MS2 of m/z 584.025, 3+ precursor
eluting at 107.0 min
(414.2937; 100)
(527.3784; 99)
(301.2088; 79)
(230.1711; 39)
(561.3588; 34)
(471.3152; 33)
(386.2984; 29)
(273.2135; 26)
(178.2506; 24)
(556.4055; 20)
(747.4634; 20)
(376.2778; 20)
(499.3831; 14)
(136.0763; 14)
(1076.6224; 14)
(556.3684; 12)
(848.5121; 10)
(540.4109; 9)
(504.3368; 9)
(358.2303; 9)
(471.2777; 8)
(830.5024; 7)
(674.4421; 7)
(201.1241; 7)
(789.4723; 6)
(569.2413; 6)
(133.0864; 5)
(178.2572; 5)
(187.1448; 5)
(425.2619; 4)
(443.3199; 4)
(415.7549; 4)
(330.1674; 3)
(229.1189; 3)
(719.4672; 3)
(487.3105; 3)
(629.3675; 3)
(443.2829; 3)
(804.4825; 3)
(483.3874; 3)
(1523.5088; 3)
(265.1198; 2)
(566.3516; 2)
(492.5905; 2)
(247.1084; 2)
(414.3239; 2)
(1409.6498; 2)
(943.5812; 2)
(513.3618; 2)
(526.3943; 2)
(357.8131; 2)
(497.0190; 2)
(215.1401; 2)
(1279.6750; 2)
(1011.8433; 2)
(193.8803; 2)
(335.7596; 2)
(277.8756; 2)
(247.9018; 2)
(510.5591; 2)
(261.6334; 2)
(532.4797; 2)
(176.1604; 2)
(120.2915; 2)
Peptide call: [+229.1629]-ALGLYTLDIGQK[+229.1629]
Match confidence: almost certain, 99%
Matched intensity: 64%
Bond coverage: 10 of 11
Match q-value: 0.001
Species: Desulfitobacterium hafniense
Observed mass: 1749.053 Da
Residues the ladder does not order: L4-Y5
Peak labels: 376.2778 y1; 504.3368 y2; 561.3588 y3; 674.4421 y4; 789.4723 y5; 301.2088 b1; 414.2937 b2; 471.3152 b3; 747.4634 b5; 848.5121 b6; 1076.6224 b8; 487.3105 y2-NH3; 830.5024 b6-H2O; 943.5812 b7-H2O; 273.2135 a1; 386.2984 a2; 443.3199 a3; 719.4672 a5; 187.1448 TL-CO internal; 201.1241 LD-CO internal; 215.1401 TL internal; 229.1189 LD internal; 247.1084 YT-H2O internal; 265.1198 YT internal; 330.1674 TLD internal; 136.0763 imm(Y); 230.1711 intact tag

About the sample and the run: Source species: Desulfitobacterium hafniense DCB-2. The peptides result from digestion with trypsin. The mass spectrometer used was Orbitrap Fusion Lumos, with HCD as the fragmentation method.